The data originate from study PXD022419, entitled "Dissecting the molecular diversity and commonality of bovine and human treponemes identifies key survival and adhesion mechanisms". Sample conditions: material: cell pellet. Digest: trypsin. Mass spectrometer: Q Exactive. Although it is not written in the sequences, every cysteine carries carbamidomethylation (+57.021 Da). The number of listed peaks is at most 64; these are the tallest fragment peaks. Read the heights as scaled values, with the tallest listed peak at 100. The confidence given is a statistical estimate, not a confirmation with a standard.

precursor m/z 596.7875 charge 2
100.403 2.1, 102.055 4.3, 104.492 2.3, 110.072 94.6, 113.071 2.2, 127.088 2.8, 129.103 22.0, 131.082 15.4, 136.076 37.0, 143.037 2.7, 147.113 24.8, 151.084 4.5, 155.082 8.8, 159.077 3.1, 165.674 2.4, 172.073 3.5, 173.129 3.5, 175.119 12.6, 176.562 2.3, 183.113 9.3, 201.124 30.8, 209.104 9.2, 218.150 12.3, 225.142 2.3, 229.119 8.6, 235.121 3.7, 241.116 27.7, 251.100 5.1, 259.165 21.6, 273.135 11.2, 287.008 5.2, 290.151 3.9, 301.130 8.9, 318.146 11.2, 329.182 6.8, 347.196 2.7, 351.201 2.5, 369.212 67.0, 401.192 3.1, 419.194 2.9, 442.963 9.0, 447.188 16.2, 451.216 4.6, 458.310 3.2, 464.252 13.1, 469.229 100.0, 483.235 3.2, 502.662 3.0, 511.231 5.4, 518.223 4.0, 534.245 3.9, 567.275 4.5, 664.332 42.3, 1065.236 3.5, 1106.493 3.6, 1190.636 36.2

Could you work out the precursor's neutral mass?
From (m/z − 1.00728) × 2 we get 1191.560 Da.

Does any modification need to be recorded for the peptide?
No, there is none to report.

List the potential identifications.
EVYHPGYEAK, 99%

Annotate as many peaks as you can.
102.06: a1 | 110.07: H immonium | 129.10: y1-H2O | 136.08: Y immonium | 147.11: y1 | 201.12: a2 | 218.15: y2 | 229.12: b2 | 318.15: internal PGY | 329.18: y3-H2O | 347.20: y3 | 447.19: internal PGYE | 511.23: b4-H2O | 518.22: internal PGYEA | 567.28: y5 | 664.33: y6

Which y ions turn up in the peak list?
y1, y2, y3, y5 and y6.

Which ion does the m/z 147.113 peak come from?
For m/z 147.113, the assignment is y1: the last residue (K), charge 1+.